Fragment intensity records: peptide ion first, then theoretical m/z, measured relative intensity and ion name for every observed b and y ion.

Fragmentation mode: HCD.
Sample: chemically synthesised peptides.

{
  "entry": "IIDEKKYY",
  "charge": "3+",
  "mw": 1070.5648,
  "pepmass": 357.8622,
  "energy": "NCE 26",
  "peaks": [
  {"mz": 182.081, "h": 20, "ann": "y1"},
  {"mz": 227.175, "h": 8, "ann": "b2"},
  {"mz": 301.171, "h": 3, "ann": "y4++"},
  {"mz": 342.202, "h": 5, "ann": "b3"},
  {"mz": 345.145, "h": 6, "ann": "y2"},
  {"mz": 365.692, "h": 18, "ann": "y5++"},
  {"mz": 423.206, "h": 53, "ann": "y6++"},
  {"mz": 473.239, "h": 11, "ann": "y3"},
  {"mz": 479.748, "h": 100, "ann": "y7++"},
  {"mz": 601.334, "h": 20, "ann": "y4"},
  {"mz": 730.377, "h": 20, "ann": "y5"},
  {"mz": 845.404, "h": 41, "ann": "y6"}
]
}

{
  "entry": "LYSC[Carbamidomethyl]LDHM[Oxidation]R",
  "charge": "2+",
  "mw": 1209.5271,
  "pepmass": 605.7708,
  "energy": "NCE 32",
  "peaks": [
  {"mz": 175.119, "h": 11, "ann": "y1"},
  {"mz": 277.155, "h": 44, "ann": "b2"},
  {"mz": 322.154, "h": 11, "ann": "y2"},
  {"mz": 344.166, "h": 2, "ann": "y5++"},
  {"mz": 364.187, "h": 10, "ann": "b3"},
  {"mz": 424.181, "h": 20, "ann": "y6++"},
  {"mz": 459.213, "h": 41, "ann": "y3"},
  {"mz": 467.697, "h": 71, "ann": "y7++"},
  {"mz": 524.217, "h": 2, "ann": "b4"},
  {"mz": 549.229, "h": 52, "ann": "y8++"},
  {"mz": 574.240, "h": 34, "ann": "y4"},
  {"mz": 637.301, "h": 2, "ann": "b5"},
  {"mz": 687.324, "h": 27, "ann": "y5"},
  {"mz": 752.328, "h": 2, "ann": "b6"},
  {"mz": 847.355, "h": 22, "ann": "y6"},
  {"mz": 889.387, "h": 4, "ann": "b7"},
  {"mz": 934.387, "h": 100, "ann": "y7"},
  {"mz": 1097.450, "h": 10, "ann": "y8"}
]
}

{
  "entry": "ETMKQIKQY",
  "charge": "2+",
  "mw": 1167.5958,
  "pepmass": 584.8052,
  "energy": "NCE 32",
  "peaks": [
  {"mz": 182.081, "h": 41, "ann": "y1"},
  {"mz": 231.098, "h": 51, "ann": "b2"},
  {"mz": 310.140, "h": 75, "ann": "y2"},
  {"mz": 362.138, "h": 5, "ann": "b3"},
  {"mz": 404.240, "h": 18, "ann": "y6++"},
  {"mz": 438.235, "h": 64, "ann": "y3"},
  {"mz": 469.760, "h": 25, "ann": "y7++"},
  {"mz": 490.233, "h": 30, "ann": "b4"},
  {"mz": 494.268, "h": 95, "ann": "b8++"},
  {"mz": 520.284, "h": 31, "ann": "y8++"},
  {"mz": 551.319, "h": 23, "ann": "y4"},
  {"mz": 618.292, "h": 62, "ann": "b5"},
  {"mz": 679.377, "h": 33, "ann": "y5"},
  {"mz": 731.376, "h": 100, "ann": "b6"},
  {"mz": 807.472, "h": 49, "ann": "y6"},
  {"mz": 859.471, "h": 64, "ann": "b7"},
  {"mz": 938.513, "h": 38, "ann": "y7"},
  {"mz": 987.529, "h": 10, "ann": "b8"}
]
}

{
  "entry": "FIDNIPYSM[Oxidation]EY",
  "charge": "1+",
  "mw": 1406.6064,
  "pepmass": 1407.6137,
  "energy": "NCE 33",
  "peaks": [
  {"mz": 261.160, "h": 7, "ann": "b2"},
  {"mz": 311.124, "h": 3, "ann": "y2"},
  {"mz": 376.187, "h": 4, "ann": "b3"},
  {"mz": 458.159, "h": 9, "ann": "y3"},
  {"mz": 490.230, "h": 18, "ann": "b4"},
  {"mz": 545.191, "h": 13, "ann": "y4"},
  {"mz": 603.314, "h": 13, "ann": "b5"},
  {"mz": 700.366, "h": 2, "ann": "b6"},
  {"mz": 708.255, "h": 4, "ann": "y5"},
  {"mz": 805.307, "h": 100, "ann": "y6"},
  {"mz": 863.430, "h": 2, "ann": "b7"},
  {"mz": 918.391, "h": 4, "ann": "y7"}
]
}

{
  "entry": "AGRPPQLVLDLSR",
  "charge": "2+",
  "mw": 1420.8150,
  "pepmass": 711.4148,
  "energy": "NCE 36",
  "peaks": [
  {"mz": 175.119, "h": 43, "ann": "y1"},
  {"mz": 262.151, "h": 8, "ann": "y2"},
  {"mz": 285.167, "h": 100, "ann": "b3"},
  {"mz": 360.711, "h": 12, "ann": "b7++"},
  {"mz": 375.235, "h": 98, "ann": "y3"},
  {"mz": 520.809, "h": 11, "ann": "y9++"},
  {"mz": 569.335, "h": 50, "ann": "y10++"},
  {"mz": 607.331, "h": 7, "ann": "b6"},
  {"mz": 702.414, "h": 29, "ann": "y6"},
  {"mz": 720.415, "h": 16, "ann": "b7"},
  {"mz": 815.499, "h": 18, "ann": "y7"},
  {"mz": 819.484, "h": 10, "ann": "b8"},
  {"mz": 932.568, "h": 6, "ann": "b9"},
  {"mz": 943.557, "h": 10, "ann": "y8"},
  {"mz": 1040.610, "h": 27, "ann": "y9"},
  {"mz": 1047.595, "h": 90, "ann": "b10"},
  {"mz": 1137.663, "h": 87, "ann": "y10"},
  {"mz": 1160.679, "h": 8, "ann": "b11"}
]
}

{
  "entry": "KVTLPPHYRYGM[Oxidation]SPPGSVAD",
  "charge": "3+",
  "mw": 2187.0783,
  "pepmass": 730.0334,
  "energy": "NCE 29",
  "peaks": [
  {"mz": 134.045, "h": 15, "ann": "y1"},
  {"mz": 205.082, "h": 35, "ann": "y2"},
  {"mz": 228.171, "h": 3, "ann": "b2"},
  {"mz": 270.181, "h": 1, "ann": "b5++"},
  {"mz": 304.150, "h": 2, "ann": "y3"},
  {"mz": 329.218, "h": 2, "ann": "b3"},
  {"mz": 387.237, "h": 2, "ann": "b7++"},
  {"mz": 442.302, "h": 10, "ann": "b4"},
  {"mz": 545.257, "h": 3, "ann": "y6"},
  {"mz": 546.819, "h": 1, "ann": "b9++"},
  {"mz": 642.309, "h": 7, "ann": "y7"},
  {"mz": 708.317, "h": 1, "ann": "y13++"},
  {"mz": 730.379, "h": 100, "ann": "b12++"},
  {"mz": 773.895, "h": 15, "ann": "b13++"},
  {"mz": 822.422, "h": 4, "ann": "b14++"},
  {"mz": 870.948, "h": 2, "ann": "b15++"},
  {"mz": 873.899, "h": 5, "ann": "y16++"},
  {"mz": 899.459, "h": 7, "ann": "b16++"},
  {"mz": 942.975, "h": 28, "ann": "b17++"},
  {"mz": 980.965, "h": 1, "ann": "y18++"},
  {"mz": 992.509, "h": 18, "ann": "b18++"},
  {"mz": 1028.028, "h": 2, "ann": "b19++"},
  {"mz": 1030.499, "h": 1, "ann": "y19++"}
]
}

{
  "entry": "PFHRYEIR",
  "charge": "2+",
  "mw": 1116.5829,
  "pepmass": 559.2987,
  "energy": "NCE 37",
  "peaks": [
  {"mz": 175.119, "h": 69, "ann": "y1"},
  {"mz": 245.128, "h": 8, "ann": "b2"},
  {"mz": 288.203, "h": 100, "ann": "y2"},
  {"mz": 382.187, "h": 11, "ann": "b3"},
  {"mz": 415.701, "h": 11, "ann": "b6++"},
  {"mz": 417.246, "h": 4, "ann": "y3"},
  {"mz": 437.238, "h": 13, "ann": "y6++"},
  {"mz": 472.243, "h": 4, "ann": "b7++"},
  {"mz": 510.772, "h": 13, "ann": "y7++"},
  {"mz": 538.288, "h": 15, "ann": "b4"},
  {"mz": 580.309, "h": 23, "ann": "y4"},
  {"mz": 701.352, "h": 5, "ann": "b5"},
  {"mz": 830.394, "h": 70, "ann": "b6"},
  {"mz": 943.478, "h": 9, "ann": "b7"}
]
}

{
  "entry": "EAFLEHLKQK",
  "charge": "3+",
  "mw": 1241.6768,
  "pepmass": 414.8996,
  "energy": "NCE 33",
  "peaks": [
  {"mz": 147.113, "h": 24, "ann": "y1"},
  {"mz": 201.087, "h": 6, "ann": "b2"},
  {"mz": 275.171, "h": 21, "ann": "y2"},
  {"mz": 327.208, "h": 63, "ann": "y5++"},
  {"mz": 391.730, "h": 37, "ann": "y6++"},
  {"mz": 403.266, "h": 32, "ann": "y3"},
  {"mz": 448.272, "h": 100, "ann": "y7++"},
  {"mz": 516.350, "h": 40, "ann": "y4"},
  {"mz": 521.806, "h": 37, "ann": "y8++"},
  {"mz": 557.324, "h": 5, "ann": "y9++"},
  {"mz": 653.409, "h": 41, "ann": "y5"},
  {"mz": 782.452, "h": 30, "ann": "y6"},
  {"mz": 895.536, "h": 6, "ann": "y7"}
]
}